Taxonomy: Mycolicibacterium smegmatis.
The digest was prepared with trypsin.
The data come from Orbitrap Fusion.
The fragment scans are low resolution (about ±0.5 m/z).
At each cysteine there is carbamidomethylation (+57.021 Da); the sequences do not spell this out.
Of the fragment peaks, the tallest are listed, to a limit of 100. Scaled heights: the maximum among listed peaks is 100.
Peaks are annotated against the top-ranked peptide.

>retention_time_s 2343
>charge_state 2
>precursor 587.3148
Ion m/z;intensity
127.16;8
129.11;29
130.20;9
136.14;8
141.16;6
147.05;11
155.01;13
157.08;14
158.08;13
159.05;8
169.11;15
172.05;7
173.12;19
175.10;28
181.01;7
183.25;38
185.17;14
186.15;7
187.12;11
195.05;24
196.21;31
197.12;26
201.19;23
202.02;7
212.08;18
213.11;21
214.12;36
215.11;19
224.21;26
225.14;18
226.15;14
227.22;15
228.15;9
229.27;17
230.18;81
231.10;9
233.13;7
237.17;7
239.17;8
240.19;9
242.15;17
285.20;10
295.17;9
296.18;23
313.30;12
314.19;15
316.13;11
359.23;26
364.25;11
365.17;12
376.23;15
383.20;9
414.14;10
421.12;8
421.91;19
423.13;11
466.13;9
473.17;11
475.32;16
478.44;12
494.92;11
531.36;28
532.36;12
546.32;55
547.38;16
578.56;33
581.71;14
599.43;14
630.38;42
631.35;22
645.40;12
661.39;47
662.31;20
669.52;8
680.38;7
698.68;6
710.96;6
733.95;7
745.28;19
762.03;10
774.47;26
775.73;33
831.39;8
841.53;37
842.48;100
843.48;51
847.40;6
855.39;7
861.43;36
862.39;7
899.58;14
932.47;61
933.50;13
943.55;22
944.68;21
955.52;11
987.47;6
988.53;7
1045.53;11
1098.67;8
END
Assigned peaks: {"175.10": "y1", "376.23": "y4", "475.32": "y5", "546.32": "y6", "661.39": "y7", "774.47": "y8", "861.43": "y9", "932.47": "y10", "1045.53": "y11", "242.15": "b2", "313.30": "b3", "157.08": "y1-H2O", "224.21": "b2-H2O", "295.17": "b3-H2O", "296.18": "b3-NH3", "383.20": "b4-NH3", "214.12": "a2", "285.20": "a3", "578.56": "precursor-H2O^2", "547.38": "y6 isotope", "662.31": "y7 isotope", "862.39": "y9 isotope", "933.50": "y10 isotope"}
Best hit: QLASIDAVSGGR
Chance of being right: 99%
PTMs: none; Formula: C48H84N16O18; Calculated monoisotopic mass: 1172.6149 Da; Error: +0.1 ppm; Matched intensity: 30%; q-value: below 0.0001; Neutral mass: 1172.615 Da